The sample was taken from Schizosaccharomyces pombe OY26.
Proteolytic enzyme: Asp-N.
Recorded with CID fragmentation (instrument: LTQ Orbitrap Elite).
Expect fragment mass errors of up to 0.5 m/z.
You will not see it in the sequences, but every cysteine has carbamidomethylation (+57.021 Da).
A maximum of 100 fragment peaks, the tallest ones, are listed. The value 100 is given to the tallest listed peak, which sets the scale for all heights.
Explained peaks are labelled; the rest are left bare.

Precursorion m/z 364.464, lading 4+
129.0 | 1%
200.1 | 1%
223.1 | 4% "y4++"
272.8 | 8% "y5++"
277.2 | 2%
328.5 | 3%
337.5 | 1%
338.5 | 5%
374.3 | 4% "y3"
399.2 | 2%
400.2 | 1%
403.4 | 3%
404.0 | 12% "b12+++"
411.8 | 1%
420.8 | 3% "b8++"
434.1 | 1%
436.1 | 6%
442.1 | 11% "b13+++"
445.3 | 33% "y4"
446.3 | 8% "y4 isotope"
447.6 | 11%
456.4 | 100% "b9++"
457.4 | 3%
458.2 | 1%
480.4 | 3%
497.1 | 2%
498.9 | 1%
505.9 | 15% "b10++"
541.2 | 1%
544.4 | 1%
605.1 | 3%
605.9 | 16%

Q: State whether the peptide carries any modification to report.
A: Nope.

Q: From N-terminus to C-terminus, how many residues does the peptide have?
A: 14 amino acid residues.

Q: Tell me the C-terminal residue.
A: L/I, leucine or isoleucine.

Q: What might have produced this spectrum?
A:
1) DGKKVNPTAVAKNL (confidence 99%)

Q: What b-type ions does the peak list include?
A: b8, b9, b10, b12 and b13.